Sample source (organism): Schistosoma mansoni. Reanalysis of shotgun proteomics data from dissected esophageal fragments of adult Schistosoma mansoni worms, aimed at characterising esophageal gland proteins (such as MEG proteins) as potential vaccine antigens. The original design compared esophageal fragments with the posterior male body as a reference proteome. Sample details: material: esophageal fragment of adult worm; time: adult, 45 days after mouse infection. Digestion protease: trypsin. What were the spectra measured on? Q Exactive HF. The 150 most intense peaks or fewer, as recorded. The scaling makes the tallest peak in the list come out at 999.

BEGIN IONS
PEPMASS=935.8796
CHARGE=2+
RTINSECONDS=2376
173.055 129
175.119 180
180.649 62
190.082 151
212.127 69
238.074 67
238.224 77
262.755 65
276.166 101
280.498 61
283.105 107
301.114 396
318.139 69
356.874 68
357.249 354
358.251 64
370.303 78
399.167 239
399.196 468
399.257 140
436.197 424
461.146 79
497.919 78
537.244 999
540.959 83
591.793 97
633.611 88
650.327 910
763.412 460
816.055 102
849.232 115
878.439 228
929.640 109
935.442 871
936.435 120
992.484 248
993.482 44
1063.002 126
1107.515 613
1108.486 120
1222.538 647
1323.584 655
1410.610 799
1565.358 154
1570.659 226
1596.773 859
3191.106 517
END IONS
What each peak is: 173.055 -> b2, 175.119 -> y1, 276.166 -> y2, 283.105 -> b3-H2O, 301.114 -> b3, 436.197 -> y3, 461.146 -> b4, 537.244 -> y4, 650.327 -> y5, 763.412 -> y6, 878.439 -> y7, 992.484 -> y8, 993.482 -> y8 13C, 1107.515 -> y9, 1222.538 -> y10, 1323.584 -> y11, 1410.610 -> y12, 1570.659 -> y13
Interpretation: DGQC[Carbamidomethyl]STDN[Deamidated]NDIITC[Carbamidomethyl]TR (probable)
PTMs: carbamidomethylation on C4, deamidation on N8 and carbamidomethylation on C14; Calculated mass: 1869.7469 Da; Mass error: -1.2 ppm; Bond coverage: 14 of 15; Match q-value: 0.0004; Stretches of unproven order: D1-G2